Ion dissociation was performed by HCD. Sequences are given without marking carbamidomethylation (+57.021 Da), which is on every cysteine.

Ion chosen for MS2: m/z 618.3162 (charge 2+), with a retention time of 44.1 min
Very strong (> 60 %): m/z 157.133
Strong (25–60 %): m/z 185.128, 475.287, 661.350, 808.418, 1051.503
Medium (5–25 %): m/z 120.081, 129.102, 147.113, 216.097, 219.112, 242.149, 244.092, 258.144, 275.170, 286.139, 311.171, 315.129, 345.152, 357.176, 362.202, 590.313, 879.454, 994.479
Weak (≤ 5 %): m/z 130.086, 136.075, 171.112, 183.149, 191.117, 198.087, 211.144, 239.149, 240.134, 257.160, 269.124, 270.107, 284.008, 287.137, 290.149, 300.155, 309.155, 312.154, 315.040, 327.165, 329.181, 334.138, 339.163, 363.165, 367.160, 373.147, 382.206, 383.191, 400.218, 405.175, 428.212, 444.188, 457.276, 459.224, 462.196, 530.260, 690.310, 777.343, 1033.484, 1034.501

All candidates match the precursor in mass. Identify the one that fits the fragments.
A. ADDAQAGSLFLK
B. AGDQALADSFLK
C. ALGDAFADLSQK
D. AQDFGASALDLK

It's C: ALGDAFADLSQK.

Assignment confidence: 99%
Peak annotations: 120.081 imm F, 129.102 y1-H2O+, 130.086 y1-NH3+, 147.113 y1+, 157.133 a2+, 171.112 int LG, 185.128 b2+, 191.117 int AF-CO, 198.087 int SQ-H2O, 216.097 int SQ, 219.112 int AF, 242.149 b3+, 244.092 int GDA, 257.160 y2-H2O+, 258.144 y2-NH3+, 275.170 y2+, 286.139 int LGD, 290.149 int AFA, 300.155 int ADL, 329.181 a4+, 334.138 int DAF, 339.163 b4-H2O+, 357.176 b4+, 362.202 y3+, 400.218 a5+, 405.175 int DAFA, 428.212 b5+, 457.276 y4-H2O+, 475.287 y4+, 590.313 y5+, 661.350 y6+, 808.418 y7+, 879.454 y8+, 994.479 y9+, 1033.484 y10-H2O+, 1051.503 y10+